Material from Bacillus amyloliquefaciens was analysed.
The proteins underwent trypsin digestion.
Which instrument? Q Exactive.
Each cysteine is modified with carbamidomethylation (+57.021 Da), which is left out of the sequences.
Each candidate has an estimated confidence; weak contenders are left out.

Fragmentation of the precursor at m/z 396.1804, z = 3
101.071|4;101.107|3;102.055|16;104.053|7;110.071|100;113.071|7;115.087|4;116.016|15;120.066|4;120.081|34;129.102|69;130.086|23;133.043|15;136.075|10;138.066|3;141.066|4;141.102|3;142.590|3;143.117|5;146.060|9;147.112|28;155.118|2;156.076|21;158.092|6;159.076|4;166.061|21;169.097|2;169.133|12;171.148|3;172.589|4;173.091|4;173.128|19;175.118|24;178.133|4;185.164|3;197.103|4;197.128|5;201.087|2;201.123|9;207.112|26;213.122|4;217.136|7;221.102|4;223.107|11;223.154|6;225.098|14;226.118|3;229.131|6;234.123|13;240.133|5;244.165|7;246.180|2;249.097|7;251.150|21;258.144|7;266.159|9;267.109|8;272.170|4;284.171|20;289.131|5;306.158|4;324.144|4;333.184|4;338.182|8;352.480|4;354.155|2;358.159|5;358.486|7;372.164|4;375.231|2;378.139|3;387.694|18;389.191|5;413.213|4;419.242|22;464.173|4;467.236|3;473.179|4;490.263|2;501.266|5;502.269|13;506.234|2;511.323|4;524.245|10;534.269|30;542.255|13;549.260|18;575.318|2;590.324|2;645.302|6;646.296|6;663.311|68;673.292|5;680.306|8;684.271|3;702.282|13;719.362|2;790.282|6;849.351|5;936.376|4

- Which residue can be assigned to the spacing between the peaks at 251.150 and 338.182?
  Peak-to-peak difference 87.032; matches serine (S), residue mass 87.032.

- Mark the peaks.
  y1 +K = 147.11 | y2 +H = 284.17 | y2^2 = 142.59 | y3 +E = 413.21 | y3^2 = 207.11 | y4 +E = 542.26 | y5 +C = 702.28 | y6 +F = 849.35 | y7 +S = 936.38 | y8^3 +H = 358.49 | b2 +IH = 251.15 | b3 +S = 338.18 | y1-H2O = 129.10 | y1-NH3 = 130.09 | y2-H2O = 266.16 | y4-H2O = 524.25 | y5-H2O = 684.27 | b4-H2O = 467.24 | b4-H2O^2 = 234.12 | a2 = 223.15 | int(HSF-H2O) = 354.16 | int(HSF) = 372.16 | immonium K = 101.11 | immonium E = 102.06 | immonium H = 110.07 | immonium F = 120.08 | immonium C(cam) = 133.04

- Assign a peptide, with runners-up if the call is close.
  IHSFCEEHK [high]